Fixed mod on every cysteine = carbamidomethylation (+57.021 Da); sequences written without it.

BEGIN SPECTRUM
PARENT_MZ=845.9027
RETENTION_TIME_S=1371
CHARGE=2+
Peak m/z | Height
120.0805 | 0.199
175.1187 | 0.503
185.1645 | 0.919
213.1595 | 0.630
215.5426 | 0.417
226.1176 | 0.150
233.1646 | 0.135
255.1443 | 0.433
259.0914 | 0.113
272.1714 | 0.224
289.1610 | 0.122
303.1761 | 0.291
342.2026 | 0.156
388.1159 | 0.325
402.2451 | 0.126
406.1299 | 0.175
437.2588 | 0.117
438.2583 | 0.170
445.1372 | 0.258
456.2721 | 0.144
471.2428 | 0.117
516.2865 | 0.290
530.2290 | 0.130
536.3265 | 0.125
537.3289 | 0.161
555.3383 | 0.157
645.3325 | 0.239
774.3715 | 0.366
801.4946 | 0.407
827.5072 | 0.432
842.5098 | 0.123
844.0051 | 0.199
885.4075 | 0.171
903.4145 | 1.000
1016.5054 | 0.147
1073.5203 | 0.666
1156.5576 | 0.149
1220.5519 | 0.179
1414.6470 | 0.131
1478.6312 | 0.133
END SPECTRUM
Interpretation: LVEEM(ox)GIEEENVQR
Match probability: 0.99
Protein's organism: Mus musculus
Cleavage: one end was not made by the enzyme
Order taken from the database: L1-V2
Explained peaks:
y7 903.4145
a2 185.1645
y9 1073.5203
b2 213.1595
y1 175.1187
y6 774.3715
internal EEM(ox)-H2O 388.1159
y2 303.1761
y4 516.2865
y5 645.3325
y10 1220.5519
internal EEM(ox) 406.1299
y7-H2O 885.4075
b3 342.2026
y10-CH4SO 1156.5576
y8 1016.5054
y12 1478.6312
y12-CH4SO 1414.6470
y3 402.2451
b4 471.2428
internal EE 259.0914

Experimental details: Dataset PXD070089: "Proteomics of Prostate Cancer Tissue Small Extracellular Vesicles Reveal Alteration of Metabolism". The sample is from Mus musculus. The sample: material: prostate tissue small extracellular vesicles; extract: ultracentrifugation with iodixanol density cushion. Digest: trypsin. Acquisition: HCD on Q Exactive HF.